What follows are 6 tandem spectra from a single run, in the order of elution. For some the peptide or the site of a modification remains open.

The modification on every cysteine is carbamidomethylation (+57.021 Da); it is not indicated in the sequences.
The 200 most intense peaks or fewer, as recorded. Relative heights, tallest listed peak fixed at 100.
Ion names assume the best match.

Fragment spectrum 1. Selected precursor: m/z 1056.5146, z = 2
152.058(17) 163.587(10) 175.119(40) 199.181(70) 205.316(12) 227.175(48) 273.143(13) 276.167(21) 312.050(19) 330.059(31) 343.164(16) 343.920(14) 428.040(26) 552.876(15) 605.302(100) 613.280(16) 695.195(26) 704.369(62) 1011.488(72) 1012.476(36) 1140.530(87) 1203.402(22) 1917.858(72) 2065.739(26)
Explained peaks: y1 +R = 175.119, y2 +T = 276.167, y5 +SNQ = 605.302, y6 +V = 704.369, y9 +SGY = 1011.488, y10 +E = 1140.530, b2 +LI = 227.175, a2 = 199.181, internal LND = 343.164
Sequence: LILNDSTNTESGYVSNQTR (prob. 90%)
Mods: none
Backbone bonds with an ion: 7 of 18
Order not fixed by the main ion series: L3-T9, S11-Y13, S15-Q17

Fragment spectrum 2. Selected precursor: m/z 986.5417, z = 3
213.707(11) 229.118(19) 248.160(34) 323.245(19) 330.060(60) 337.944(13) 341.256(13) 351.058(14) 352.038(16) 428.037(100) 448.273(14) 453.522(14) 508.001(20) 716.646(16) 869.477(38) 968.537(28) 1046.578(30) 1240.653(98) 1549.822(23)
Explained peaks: y2 +TK = 248.160, y4 +TV = 448.273, y10 = 1046.578, y12 +GH = 1240.653, y15 +TAH = 1549.822, b3 +KLV = 341.256, b8 = 869.477, b9 +V = 968.537, b3-H2O = 323.245, internal VE = 229.118
Sequence: KLVEANVDVIVIDTAHGHSQGVLNTVTK (prob. 90%)
Mods: none
Backbone bonds with an ion: 8 of 27
Order not fixed by the main ion series: K1-V3, E4-D8, I10-D13, T14-H16, G17-H18, S19-N24, T25-V26, T27-K28

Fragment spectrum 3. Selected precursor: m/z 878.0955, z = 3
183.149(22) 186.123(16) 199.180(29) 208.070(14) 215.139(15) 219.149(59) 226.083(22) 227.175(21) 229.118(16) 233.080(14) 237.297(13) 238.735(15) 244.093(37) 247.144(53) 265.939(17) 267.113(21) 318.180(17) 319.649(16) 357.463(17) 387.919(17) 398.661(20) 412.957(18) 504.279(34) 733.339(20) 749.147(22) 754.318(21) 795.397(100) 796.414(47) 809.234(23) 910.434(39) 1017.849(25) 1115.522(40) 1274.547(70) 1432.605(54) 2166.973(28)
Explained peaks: y6 = 795.397, y7 +D = 910.434, y10 +CGF = 1274.547, y12 +SA = 1432.605, b2 +FV = 247.144, b5 +VAS = 504.279, a2 = 219.149, internal EN-H2O = 226.083, internal VE = 229.118, internal EN = 244.093
Sequence: FVVASALVENVASACGFDQYEVTR (prob. 90%)
Mods: only the fixed ones
Backbone bonds with an ion: 6 of 23
Order not fixed by the main ion series: F1-V2, V3-S5, A6-A12, S13-A14, C15-F17, Q19-R24

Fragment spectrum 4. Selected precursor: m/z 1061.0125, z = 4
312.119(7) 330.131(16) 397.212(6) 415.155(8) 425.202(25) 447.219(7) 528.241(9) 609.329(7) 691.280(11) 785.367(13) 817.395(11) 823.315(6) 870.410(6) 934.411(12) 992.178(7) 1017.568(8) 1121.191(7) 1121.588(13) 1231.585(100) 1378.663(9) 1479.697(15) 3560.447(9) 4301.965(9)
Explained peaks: y4 = 447.219, y6 +ED = 691.280, y8 +KD = 934.411, y11 +PSI = 1231.585, y12 +F = 1378.663, y13 +T = 1479.697, b3 +EEA = 330.131, b3-H2O = 312.119, b4-H2O = 425.202, b6-H2O = 609.329, internal NNAD = 415.155
Sequence: EEALLAEASEVLGSSSNTFSVLNNADITFPSIKDEDGNEK (prob. 60%); else none of these (prob. 40%)

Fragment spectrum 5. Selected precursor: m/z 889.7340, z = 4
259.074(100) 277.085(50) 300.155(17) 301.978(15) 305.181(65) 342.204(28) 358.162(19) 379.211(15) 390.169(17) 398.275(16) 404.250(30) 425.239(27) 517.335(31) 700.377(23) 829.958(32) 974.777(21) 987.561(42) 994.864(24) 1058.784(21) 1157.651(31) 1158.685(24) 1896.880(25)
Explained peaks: y3 +TGK = 305.181, y4 +V = 404.250, y5 +I = 517.335, b2 +EM(ox) = 277.085, b3 +L = 390.169, b2-H2O = 259.074, internal EAV = 300.155, internal DII = 342.204, internal IED = 358.162, internal PIVD = 425.239
Sequence: EM(ox)LPIVDKPTIQYIIEEAVEAGIEDIIIVTGK (prob. 60%); else none of these (prob. 40%)

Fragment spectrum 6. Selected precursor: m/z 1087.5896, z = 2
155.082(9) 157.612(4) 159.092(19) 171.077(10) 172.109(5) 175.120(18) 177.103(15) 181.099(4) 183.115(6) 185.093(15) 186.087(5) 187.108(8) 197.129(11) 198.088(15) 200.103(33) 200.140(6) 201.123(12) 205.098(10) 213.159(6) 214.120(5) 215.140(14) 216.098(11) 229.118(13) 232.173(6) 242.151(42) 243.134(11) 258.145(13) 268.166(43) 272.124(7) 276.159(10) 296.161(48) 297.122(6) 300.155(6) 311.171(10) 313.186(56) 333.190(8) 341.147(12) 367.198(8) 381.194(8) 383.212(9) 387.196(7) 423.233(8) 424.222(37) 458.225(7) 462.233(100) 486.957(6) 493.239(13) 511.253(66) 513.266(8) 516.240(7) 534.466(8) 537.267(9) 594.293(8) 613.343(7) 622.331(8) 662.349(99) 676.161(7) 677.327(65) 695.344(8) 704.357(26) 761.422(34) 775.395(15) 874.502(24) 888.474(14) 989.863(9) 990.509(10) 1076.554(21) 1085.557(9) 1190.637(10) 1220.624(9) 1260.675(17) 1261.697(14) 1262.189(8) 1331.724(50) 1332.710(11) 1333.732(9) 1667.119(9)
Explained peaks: y2 +EK = 276.159, y3 +W = 462.233, y5 +SI = 662.349, y6 +V = 761.422, y7 +I = 874.502, y11 = 1260.675, y12 +A = 1331.724, b2 +QA = 200.103, b3 +I = 313.186, y2-H2O = 258.145, y11-NH3++ = 622.331, b3-NH3 = 296.161, b4-H2O = 423.233, b4-NH3 = 424.222, b5-NH3 = 511.253, a2 = 172.109, internal VS = 187.108, internal TI-H2O = 197.129, internal QS-H2O = 198.088, internal TV = 201.123, internal VI = 213.159, internal TI = 215.140, internal QS = 216.098, internal IQ = 242.151, immonium W = 159.092
Sequence: QAIQSTTIAGETVIVSIWEK (prob. 90%)
Mods: none
Backbone bonds with an ion: 9 of 19
Order not fixed by the main ion series: Q1-A2, Q4-I8, G10-V13, S16-I17, E19-K20

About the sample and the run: Digestion enzyme: trypsin.